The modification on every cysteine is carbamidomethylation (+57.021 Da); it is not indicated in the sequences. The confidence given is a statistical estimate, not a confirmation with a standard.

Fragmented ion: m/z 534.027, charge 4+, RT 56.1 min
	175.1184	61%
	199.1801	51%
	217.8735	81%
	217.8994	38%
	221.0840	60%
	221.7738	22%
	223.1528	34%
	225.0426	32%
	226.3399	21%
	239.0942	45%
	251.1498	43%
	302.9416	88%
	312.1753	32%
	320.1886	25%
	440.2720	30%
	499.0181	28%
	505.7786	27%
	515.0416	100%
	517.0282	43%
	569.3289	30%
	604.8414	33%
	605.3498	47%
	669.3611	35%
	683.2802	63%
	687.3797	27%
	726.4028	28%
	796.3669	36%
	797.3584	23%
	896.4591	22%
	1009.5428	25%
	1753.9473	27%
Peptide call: HLDMADLEAKLQEAQKHR [confident, 99%]
Modified residues: none; Formula: C90H149N29O29S; Theoretical neutral mass: 2132.0797 Da; Explained intensity: 37%; Taxon: Homo sapiens; Residues whose order the peaks leave open: H1-L2, D3-D6, Q12-E13, A14-Q15
Peak identities:
y1	175.12
a2	223.15
b2	251.15
y2	312.18
y5(2+)	320.19
y3	440.27
y9(2+)	569.33
y10(2+)	604.84
y11(2+)	669.36
b6	683.28
b7	796.37
y7	896.46
y8	1009.54

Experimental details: The material is from Homo sapiens. Enzyme: trypsin. Spectra from Q Exactive HF, fragmentation method HCD.